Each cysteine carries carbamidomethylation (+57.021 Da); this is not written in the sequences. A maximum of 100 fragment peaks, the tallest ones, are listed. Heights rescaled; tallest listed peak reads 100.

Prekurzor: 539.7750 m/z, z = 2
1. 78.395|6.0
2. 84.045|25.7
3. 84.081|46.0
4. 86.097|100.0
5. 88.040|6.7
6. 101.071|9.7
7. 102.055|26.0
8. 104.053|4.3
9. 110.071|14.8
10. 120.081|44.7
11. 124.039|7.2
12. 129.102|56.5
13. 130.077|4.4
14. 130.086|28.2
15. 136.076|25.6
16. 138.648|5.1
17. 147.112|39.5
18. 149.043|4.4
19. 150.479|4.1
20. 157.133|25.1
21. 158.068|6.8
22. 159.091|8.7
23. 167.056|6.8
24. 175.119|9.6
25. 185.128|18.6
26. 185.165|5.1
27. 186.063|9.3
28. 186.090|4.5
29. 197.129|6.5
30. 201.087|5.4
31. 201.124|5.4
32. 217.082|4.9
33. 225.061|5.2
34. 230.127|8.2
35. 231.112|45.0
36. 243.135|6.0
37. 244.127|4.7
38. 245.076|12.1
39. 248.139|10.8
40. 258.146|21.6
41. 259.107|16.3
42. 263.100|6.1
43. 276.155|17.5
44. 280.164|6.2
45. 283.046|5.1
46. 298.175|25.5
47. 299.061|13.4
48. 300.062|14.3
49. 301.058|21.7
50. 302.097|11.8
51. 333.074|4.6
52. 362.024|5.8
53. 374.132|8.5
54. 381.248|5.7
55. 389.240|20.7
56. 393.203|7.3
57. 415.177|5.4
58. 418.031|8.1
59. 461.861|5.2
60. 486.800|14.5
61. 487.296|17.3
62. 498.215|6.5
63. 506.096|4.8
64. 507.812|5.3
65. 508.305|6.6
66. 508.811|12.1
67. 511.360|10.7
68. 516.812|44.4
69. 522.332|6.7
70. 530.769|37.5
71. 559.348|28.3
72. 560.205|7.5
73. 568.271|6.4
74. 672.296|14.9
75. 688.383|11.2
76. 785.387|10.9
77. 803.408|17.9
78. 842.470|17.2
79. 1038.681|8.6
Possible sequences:
- QFDEGLLEK (firm)
PTMs: none | Formula: C48H75N11O17 | Bond coverage: 5 of 8 | Source protein: Probable endonuclease 4 (nfo, A0ABM5LYV3) | Position in protein: 285-293 | Protein's organism: Bacillus atrophaeus
Annotation: 147.112: y1+ +K, 276.155: y2+ +E, 389.240: y3+ +L, 559.348: y5+ +GL, 688.383: y6+ +E, 803.408: b7+, 129.102: y1-H2O+, 130.086: y1-NH3+, 258.146: y2-H2O+, 393.203: y7-H2O++, 259.107: b2-NH3+, 374.132: b3-NH3+, 560.205: b5-NH3+, 672.296: b6-H2O+, 785.387: b7-H2O+, 101.071: a1+, 248.139: a2+, 530.769: precursor-H2O++, 302.097: int DEG, 84.045: imm. E-H2O, 84.081: imm. K-NH3, 86.097: imm. L/I, 88.040: imm. D, 102.055: imm. E, 120.081: imm. F

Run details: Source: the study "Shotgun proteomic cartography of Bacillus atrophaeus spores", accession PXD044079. In terms of species, the sample is from Bacillus atrophaeus ATCC 9372. Sample details: strain: ATCC 9372; material: spores; extract: SDS-PAGE single band, trypsin digest. Digestion of the proteins employed trypsin. Acquisition was done on Q Exactive HF.